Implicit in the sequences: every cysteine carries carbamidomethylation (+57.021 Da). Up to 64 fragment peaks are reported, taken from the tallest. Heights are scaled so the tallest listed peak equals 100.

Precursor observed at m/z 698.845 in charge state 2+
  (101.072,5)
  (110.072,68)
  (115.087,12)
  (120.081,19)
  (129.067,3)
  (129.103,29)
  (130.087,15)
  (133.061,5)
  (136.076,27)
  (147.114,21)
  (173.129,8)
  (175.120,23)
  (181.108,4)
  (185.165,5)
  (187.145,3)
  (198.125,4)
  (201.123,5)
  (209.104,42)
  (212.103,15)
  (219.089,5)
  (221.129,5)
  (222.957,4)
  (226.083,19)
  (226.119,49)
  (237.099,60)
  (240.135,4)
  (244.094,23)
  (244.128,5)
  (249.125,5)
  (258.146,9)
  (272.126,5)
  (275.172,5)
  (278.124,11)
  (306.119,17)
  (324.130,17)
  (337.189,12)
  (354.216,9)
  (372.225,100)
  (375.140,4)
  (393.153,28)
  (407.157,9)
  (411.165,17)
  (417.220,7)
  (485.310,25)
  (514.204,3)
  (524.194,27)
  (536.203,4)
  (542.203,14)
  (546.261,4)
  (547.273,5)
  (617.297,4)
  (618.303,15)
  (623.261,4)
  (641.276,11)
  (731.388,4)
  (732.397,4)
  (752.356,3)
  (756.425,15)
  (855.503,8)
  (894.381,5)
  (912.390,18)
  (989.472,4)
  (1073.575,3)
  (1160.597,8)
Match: (+27.99)-AHSSMVGVDLPQK (0.90)
Theoretical neutral mass: 1395.6816 Da
Matched intensity: 69%
Cleavages seen: 9 of 12
Protein's organism: Sordaria macrospora
Order not fixed by the main ion series: A1-H2, G7-D9
Fragment assignments:
y3 372.225
imm H 110.072
b2 237.099
int(PQ) 226.119
a2 209.104
y1-H2O 129.103
b4-H2O 393.153
b5-H2O 524.194
y4 485.310
y1 147.114
b9 912.390
b3 324.130
b4 411.165
b3-H2O 306.119
y7 756.425
y1-NH3 130.087
b5 542.203
b6 641.276
y2-NH3 258.146
y3-H2O 354.216
y11 1160.597
y8 855.503
b9-H2O 894.381
int(GVD) 272.126
b2-H2O 219.089
y2 275.172
imm Q 101.072
int(PQ-CO) 198.125
b6-H2O 623.261
y10 1073.575

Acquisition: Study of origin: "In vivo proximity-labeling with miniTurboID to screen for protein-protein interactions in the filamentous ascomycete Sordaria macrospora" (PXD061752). Source species: Sordaria macrospora. Sample details: material: mycelium, biotin affinity-enriched proteins; medium: Biomalt maize medium. Peptides were generated by digestion with trypsin. Data were collected on Q Exactive HF. Processing: isotope clusters collapsed and converted to charge 1; other peaks left as measured.